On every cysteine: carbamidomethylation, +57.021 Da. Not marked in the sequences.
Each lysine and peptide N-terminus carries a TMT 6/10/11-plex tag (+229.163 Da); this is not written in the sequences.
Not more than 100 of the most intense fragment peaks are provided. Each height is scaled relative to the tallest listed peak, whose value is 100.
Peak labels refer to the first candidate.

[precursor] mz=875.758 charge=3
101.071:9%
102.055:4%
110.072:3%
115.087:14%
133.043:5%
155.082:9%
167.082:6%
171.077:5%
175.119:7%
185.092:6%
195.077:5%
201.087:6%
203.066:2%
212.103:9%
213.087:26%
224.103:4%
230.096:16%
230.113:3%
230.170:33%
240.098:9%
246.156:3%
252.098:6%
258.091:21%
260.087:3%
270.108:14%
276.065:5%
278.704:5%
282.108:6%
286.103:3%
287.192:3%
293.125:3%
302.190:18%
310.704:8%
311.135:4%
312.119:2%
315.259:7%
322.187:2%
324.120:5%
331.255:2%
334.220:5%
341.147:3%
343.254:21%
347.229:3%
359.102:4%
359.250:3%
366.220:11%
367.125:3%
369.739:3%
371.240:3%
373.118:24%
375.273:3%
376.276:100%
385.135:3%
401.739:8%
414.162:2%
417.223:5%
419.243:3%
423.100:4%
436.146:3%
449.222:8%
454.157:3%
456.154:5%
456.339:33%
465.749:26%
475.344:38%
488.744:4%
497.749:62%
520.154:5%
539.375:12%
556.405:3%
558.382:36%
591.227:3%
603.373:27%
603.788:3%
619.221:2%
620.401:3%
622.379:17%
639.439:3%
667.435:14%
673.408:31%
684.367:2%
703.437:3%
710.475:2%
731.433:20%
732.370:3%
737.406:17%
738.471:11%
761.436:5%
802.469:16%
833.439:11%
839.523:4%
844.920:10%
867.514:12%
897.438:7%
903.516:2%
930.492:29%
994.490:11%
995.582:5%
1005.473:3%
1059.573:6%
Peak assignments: {"y1 +K": 376.276, "y2 +V": 475.344, "y3 +M[Oxidation]": 622.379, "y4 +D": 737.406, "y5 +C": 897.438, "y5++": 449.222, "y6 +P": 994.490, "y6++": 497.749, "y8++ +PD": 603.788, "b1 +L": 343.254, "b2 +L": 456.339, "b3 +M[Oxidation]": 603.373, "b4 +Q": 731.433, "b5 +A": 802.469, "b7 +EQ": 1059.573, "y1-NH3": 359.250, "y3-CH4SO": 558.382, "y4-CH4SO": 673.408, "y5-CH4SO": 833.439, "y5-CH4SO++": 417.223, "y6-CH4SO": 930.492, "y6-CH4SO++": 465.749, "y6-H2O++": 488.744, "b3-CH4SO": 539.375, "b4-CH4SO": 667.435, "b5-CH4SO": 738.471, "b6-CH4SO": 867.514, "a1": 315.259, "a4": 703.437, "int SDG": 260.087, "int DGP": 270.108, "int DPC": 373.118, "int DGPD": 385.135, "int CDM[Oxidation]": 423.100, "int PCDM[Oxidation]": 520.154, "int PCDM[Oxidation]V": 619.221, "imm(Q)": 101.071, "imm(E)": 102.055, "imm(C(cam))": 133.043, "whole tag": 230.170}
Proposed sequence: LLM[Oxidation]QAEQTSDGPDPCDM[Oxidation]VK
P(correct): 0.99
Mods: oxidation on M3 and oxidation on M17; Explained intensity: 67%; Bond coverage: 13 of 18; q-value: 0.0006; Protein: Voltage-dependent calcium channel subunit alpha-2/delta-1 (Cacna2d1, O08532); Residues the ladder does not order: E6-Q7, T8-G11, P12-D13

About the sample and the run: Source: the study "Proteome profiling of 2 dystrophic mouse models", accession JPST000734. The origin of the sample is Mus musculus. Sample details: strain: C57BL/6 background; material: tibialis anterior muscle; health: mixed: healthy and Duchenne muscular dystrophy models; time: 80 weeks of age; multiplexed genotypes: wild type, mdx, mdx52 (3 mice each); fraction: IEF fraction 09. The protein sample was treated with trypsin for digestion. Instrument = Q Exactive; fragmentation = HCD.